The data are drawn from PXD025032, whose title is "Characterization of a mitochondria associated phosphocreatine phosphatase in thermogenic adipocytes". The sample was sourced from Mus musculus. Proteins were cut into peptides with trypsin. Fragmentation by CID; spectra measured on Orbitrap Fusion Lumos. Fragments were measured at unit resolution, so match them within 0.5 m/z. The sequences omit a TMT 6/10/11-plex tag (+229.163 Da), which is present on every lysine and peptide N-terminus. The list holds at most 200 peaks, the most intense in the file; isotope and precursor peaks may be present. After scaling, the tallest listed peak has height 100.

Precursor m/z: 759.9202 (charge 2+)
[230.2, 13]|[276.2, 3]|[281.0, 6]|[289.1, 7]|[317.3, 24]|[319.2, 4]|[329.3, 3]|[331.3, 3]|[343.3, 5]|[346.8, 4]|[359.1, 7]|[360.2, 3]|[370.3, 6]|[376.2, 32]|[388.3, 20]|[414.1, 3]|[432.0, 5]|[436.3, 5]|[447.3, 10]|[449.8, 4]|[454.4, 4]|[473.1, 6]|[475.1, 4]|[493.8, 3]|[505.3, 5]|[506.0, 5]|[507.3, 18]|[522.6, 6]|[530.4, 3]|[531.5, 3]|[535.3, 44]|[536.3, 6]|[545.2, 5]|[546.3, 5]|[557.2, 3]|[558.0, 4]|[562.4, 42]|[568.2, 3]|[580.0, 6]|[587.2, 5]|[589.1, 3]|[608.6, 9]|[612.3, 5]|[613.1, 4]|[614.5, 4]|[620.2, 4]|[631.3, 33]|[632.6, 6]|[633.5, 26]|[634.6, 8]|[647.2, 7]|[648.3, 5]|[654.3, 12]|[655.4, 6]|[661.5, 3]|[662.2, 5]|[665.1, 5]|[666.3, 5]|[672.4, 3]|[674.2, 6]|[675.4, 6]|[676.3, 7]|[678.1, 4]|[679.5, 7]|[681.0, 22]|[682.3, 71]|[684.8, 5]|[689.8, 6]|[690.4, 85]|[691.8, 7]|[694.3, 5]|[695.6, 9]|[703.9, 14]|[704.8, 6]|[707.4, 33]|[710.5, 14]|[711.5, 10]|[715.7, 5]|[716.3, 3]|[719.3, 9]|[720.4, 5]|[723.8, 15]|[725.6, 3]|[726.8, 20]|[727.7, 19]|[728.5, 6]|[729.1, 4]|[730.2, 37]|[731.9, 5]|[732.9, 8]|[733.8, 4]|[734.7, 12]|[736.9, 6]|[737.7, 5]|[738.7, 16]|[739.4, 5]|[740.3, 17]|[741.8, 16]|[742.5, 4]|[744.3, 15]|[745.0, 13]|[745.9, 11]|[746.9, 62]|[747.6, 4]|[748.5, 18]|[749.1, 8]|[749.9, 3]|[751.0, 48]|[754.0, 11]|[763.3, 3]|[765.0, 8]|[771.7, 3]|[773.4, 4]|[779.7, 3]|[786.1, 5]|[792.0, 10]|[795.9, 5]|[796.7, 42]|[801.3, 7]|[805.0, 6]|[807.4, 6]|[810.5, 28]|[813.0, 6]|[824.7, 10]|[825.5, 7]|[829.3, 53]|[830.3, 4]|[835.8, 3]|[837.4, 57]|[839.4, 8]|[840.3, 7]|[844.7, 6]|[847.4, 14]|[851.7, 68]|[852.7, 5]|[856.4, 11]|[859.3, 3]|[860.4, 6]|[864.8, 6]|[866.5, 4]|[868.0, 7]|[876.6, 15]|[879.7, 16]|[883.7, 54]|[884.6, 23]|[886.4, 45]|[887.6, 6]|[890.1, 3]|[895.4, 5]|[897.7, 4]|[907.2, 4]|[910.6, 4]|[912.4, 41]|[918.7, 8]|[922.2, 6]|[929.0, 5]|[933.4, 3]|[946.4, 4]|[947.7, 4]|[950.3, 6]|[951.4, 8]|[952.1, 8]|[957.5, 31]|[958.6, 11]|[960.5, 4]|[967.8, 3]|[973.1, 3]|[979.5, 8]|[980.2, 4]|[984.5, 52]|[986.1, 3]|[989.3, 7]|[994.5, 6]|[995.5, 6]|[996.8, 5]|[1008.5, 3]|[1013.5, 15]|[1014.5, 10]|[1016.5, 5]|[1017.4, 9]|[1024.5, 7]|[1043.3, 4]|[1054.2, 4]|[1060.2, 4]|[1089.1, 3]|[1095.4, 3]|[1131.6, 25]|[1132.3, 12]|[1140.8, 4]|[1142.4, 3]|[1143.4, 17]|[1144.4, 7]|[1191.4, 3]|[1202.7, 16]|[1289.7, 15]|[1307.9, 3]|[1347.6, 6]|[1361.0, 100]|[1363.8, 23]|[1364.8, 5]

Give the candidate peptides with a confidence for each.
SAFFFGAGEK
Estimated probability: 0.99

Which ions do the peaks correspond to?
a1+ = 289.1, b1+ = 317.3, b2-H2O+ = 370.3, y1+ = 376.2, b2+ = 388.3, y2+ = 505.3, a3+ = 507.3, b3+ = 535.3, b3+ iso1 = 536.3, y3+ = 562.4, a4+ = 654.3, y5-H2O+ = 672.4, b4+ = 682.3, y5+ = 690.4, precursor-H2O++ = 751.0, b5+ = 829.3, b5+ iso1 = 830.3, y6+ = 837.4, b6+ = 886.4, b7+ = 957.5, b7+ iso1 = 958.6, y7+ = 984.5, y8+ = 1131.6, b9+ = 1143.4, b9+ iso1 = 1144.4, y9+ = 1202.7

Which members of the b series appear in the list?
b1, b2, b3, b4, b5, b6, b7 and b9.

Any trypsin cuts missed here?
No missed sites.

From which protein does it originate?
Amine oxidase [copper-containing] 3 (Aoc3, O70423), residues 497 to 506.

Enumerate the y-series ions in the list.
y1, y2, y3, y5, y6, y7, y8 and y9.